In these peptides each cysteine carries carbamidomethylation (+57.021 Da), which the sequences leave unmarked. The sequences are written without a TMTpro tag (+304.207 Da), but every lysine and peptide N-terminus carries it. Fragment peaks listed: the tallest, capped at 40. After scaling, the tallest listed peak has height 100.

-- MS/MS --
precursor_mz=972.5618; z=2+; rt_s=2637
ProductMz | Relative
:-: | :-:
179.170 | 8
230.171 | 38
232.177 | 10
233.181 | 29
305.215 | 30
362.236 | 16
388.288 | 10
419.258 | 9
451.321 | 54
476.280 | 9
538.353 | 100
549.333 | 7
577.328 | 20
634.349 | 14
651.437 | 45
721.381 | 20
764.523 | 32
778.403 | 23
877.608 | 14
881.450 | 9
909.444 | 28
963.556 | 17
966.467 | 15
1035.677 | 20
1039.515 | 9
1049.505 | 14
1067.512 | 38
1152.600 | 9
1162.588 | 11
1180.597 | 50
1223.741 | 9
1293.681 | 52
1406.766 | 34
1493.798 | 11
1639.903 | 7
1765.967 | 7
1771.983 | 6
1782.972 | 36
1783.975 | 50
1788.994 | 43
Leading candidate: GGGTGSGMGTLLISK
How sure: possible
Close rivals: GGGTGSGMGTLLLSK, possible
I/L variants: identical fragment masses.
Peaks accounted for (best match):
| m/z | ion |
|---|---|
| 451.321 | y1 |
| 538.353 | y2 |
| 651.437 | y3 |
| 764.523 | y4 |
| 877.608 | y5 |
| 1035.677 | y7 |
| 1223.741 | y9 |
| 362.236 | b1 |
| 419.258 | b2 |
| 476.280 | b3 |
| 577.328 | b4 |
| 634.349 | b5 |
| 721.381 | b6 |
| 778.403 | b7 |
| 909.444 | b8 |
| 966.467 | b9 |
| 1067.512 | b10 |
| 1180.597 | b11 |
| 1293.681 | b12 |
| 1406.766 | b13 |
| 1493.798 | b14 |
| 1049.505 | b10-18 |
| 1162.588 | b11-18 |
| 549.333 | a4 |
| 881.450 | a8 |
| 1039.515 | a10 |
| 1152.600 | a11 |
| 963.556 | precursor-18(2+) |
| 305.215 | tag ion |

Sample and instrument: The sample was sourced from Homo sapiens. Recorded for this sample: material: cells; health: childhood B cell precursor acute lymphoblastic leukemia; extract: soluble protein after heat treatment; fraction: 56. Peptides were produced with trypsin as the protease. Spectra from Q Exactive HF, fragmentation method HCD.